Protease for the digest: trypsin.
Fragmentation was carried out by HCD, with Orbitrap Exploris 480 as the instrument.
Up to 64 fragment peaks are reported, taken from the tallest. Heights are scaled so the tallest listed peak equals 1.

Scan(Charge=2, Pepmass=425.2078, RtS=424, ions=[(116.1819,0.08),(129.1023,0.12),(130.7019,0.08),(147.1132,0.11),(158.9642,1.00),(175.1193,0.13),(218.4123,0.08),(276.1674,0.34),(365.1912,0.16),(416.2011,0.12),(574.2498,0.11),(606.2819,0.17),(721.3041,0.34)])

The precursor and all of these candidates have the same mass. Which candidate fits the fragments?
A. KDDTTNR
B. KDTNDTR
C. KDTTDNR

KDTNDTR, labeled B. b and y ions with a match: 3 for A, 5 for B and 3 for C.

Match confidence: 99%
Fragment matches: 175.1193 [y1 +R]; 276.1674 [y2 +T]; 606.2819 [y5 +TND]; 721.3041 [y6 +D]; 574.2498 [b5]; 416.2011 [precursor-18^2]